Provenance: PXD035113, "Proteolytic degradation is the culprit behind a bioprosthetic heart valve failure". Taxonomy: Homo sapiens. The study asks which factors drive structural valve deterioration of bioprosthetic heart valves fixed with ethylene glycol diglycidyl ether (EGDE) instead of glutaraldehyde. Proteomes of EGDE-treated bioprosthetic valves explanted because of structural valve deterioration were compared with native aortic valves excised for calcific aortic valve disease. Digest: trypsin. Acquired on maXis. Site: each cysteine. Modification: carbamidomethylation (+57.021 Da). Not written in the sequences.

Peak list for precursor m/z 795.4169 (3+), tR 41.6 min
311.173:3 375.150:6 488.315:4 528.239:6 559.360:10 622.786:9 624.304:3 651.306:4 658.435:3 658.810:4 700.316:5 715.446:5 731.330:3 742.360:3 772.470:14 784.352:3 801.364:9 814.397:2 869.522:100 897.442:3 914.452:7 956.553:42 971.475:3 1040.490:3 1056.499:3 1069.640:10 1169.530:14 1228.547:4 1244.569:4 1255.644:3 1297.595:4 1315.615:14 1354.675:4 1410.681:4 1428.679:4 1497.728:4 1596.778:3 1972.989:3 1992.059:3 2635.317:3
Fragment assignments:
  488.315 y4
  559.360 y5 +A
  658.435 y6 +V
  715.446 y7 +G
  772.470 y8 +G
  869.522 y9 +P
  956.553 y10 +S
  1069.640 y11 +L
  375.150 b4
  700.316 b7 +PLD
  801.364 b8 +T
  914.452 b9 +L
  971.475 b10 +G
  1244.569 b13 +SEG
  1315.615 b14 +A
  1428.679 b15 +L
  1992.059 y21-H2O
  1040.490 b11-H2O
  1169.530 b12-H2O
  1297.595 b14-H2O
  1410.681 b15-H2O
  1497.728 b16-H2O
  311.173 int(PGGV)
Potential peptides:
#1 TASDPLDTLGSEGALSPGGVASLLR (confidence 99%)
Mods: none | Monoisotopic mass: 2383.2231 Da | Explained intensity: 82% | Bonds covered: 14 of 24 | Specificity: one end was not made by the enzyme